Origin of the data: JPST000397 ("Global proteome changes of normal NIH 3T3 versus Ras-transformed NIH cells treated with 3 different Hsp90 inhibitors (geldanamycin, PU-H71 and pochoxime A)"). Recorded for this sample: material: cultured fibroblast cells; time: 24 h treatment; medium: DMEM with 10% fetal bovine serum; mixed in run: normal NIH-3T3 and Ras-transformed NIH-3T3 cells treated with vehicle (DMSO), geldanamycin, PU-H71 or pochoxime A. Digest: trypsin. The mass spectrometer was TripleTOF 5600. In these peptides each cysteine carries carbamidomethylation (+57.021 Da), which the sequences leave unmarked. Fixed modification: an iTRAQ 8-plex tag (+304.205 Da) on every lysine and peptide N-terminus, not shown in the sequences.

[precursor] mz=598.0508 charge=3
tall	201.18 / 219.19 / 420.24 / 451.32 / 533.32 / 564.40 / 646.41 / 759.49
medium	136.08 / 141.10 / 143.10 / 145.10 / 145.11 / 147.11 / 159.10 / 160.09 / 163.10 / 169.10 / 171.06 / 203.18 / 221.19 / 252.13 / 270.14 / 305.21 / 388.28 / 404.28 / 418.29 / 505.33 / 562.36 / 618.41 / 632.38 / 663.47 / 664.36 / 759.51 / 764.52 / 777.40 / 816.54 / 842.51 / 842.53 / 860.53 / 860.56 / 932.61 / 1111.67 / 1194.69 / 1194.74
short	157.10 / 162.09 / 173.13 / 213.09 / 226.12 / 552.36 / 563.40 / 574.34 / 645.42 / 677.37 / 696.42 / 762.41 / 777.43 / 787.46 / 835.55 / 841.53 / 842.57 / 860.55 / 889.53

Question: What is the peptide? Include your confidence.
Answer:
#1 DLIITPATVLK (99%)

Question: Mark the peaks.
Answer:
451.32 → y1
564.40 → y2
663.47 → y3
764.52 → y4
835.55 → y5
932.61 → y6
420.24 → b1
533.32 → b2
646.41 → b3
759.49 → b4
860.55 → b5
842.53 → b5-H2O
1111.67 → b8-H2O
505.33 → a2
618.41 → a3
141.10 → PA-CO internal
169.10 → PA internal
252.13 → TPA-H2O internal
270.14 → TPA internal
305.21 → tag ion

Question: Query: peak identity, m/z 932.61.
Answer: The peak at m/z 932.61 is y6: the last 6 residues (PATVLK), charge 1+.

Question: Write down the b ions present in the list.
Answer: b1, b2, b3, b4 and b5.

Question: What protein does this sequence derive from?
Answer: Branched-chain-amino-acid aminotransferase, cytosolic (Bcat1, P24288), residues 29 to 39.

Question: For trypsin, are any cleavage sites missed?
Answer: There are none.